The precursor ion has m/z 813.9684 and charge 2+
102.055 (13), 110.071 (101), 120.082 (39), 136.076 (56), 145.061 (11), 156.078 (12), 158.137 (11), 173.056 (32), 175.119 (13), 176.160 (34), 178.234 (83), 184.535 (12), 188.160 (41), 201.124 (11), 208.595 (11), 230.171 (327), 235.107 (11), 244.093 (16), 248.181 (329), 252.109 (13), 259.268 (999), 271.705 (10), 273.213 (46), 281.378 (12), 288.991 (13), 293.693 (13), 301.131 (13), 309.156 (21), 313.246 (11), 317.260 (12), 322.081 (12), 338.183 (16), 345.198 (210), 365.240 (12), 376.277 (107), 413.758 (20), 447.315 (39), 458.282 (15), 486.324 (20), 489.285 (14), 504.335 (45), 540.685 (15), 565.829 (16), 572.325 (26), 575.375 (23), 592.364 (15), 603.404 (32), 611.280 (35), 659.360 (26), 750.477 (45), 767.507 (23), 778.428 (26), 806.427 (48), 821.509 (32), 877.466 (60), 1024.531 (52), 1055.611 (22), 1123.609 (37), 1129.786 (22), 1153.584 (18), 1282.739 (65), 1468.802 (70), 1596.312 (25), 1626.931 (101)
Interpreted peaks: 376.277: y1 +K(+229.16) | 504.335: y2 +Q | 603.404: y3 +V | 750.477: y4 +F | 821.509: y5 +A | 1055.611: y7 +SF | 1282.739: y9 +LN | 345.198: b1 +(+229.16)-N(+0.98) | 458.282: b2 +L | 572.325: b3 +N | 659.360: b4 +S | 806.427: b5 +F | 877.466: b6 +A | 1024.531: b7 +F | 1123.609: b8 +V | 486.324: y2-H2O | 778.428: a5 | 1626.931: precursor | 120.082: imm F | 230.171: intact tag
Sequence: (+229.16)-N(+0.98)LNSFAFVQK(+229.16)
Match confidence: almost certain
Mods: a TMT 6/10/11-plex tag on the N-terminus, deamidation on N1 and a TMT 6/10/11-plex tag on K10
Chemical formula: C70[13C]8H121N15[15N]2O20
Calculated monoisotopic mass: 1625.9183 Da
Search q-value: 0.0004
Protein: Aspartyl/glutamyl-tRNA(Asn/Gln) amidotransferase subunit B (gatB, O30509)
Residues: 214-223
Organism: Bacillus subtilis
Precursor neutral mass: 1625.922 Da
Order not fixed by the main ion series: none

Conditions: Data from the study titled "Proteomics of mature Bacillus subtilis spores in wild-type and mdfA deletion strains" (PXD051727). Organism(s): Bacillus subtilis PY79. Sample details: strain: PY79; material: mature spores; extract: high pH reversed-phase peptide fraction; fraction: 7. The sample was digested using trypsin. Recorded on Orbitrap Fusion.